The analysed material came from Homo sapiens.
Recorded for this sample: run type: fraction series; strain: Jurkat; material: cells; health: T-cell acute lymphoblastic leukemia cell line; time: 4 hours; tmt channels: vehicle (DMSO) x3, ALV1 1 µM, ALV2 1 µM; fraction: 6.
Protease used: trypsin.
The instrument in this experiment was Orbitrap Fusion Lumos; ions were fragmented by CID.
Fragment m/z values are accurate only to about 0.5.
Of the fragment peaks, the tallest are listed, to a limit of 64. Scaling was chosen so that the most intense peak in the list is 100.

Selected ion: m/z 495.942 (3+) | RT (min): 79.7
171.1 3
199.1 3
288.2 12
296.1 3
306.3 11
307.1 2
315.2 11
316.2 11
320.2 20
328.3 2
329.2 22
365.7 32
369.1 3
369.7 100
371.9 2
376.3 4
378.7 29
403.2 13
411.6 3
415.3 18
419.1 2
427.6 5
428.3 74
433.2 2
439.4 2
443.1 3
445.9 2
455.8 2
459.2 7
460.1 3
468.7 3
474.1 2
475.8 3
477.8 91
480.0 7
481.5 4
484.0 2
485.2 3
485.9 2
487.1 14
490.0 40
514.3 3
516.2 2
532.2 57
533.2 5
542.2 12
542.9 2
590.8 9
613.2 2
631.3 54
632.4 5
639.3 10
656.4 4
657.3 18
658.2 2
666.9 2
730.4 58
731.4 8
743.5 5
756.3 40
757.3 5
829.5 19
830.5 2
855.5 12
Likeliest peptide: (tmt)-DNPTVVVEDLR [firm]
Theoretical neutral mass: 1484.8038 Da
Matched intensity: 83%
From protein: Arf-GAP with coiled-coil, ANK repeat and PH domain-containing protein 2 (ACAP2, Q15057)
Residues whose order the peaks leave open: D1-N2, P3-T4
What each peak is:
- y2, 288.2
- y3, 403.2
- y4, 532.2
- y5, 631.3
- y6, 730.4
- y6 2+, 365.7
- y7, 829.5
- y7 2+, 415.3
- b2, 459.2
- b4, 657.3
- b4 2+, 329.2
- b5, 756.3
- b5 2+, 378.7
- b6, 855.5
- b6 2+, 428.3
- b7 2+, 477.8
- b8 2+, 542.2
- b10 2+, 656.4
- b4-H2O, 639.3
- b5-H2O 2+, 369.7
- b7-H2O 2+, 468.7
- b9-H2O 2+, 590.8
- p-H2O 3+, 490.0
- b2 M+1, 460.1
- y5 M+1, 632.4
- b4 M+1, 658.2
- y6 M+1, 731.4
- b5 M+1, 757.3
- y7 M+1, 830.5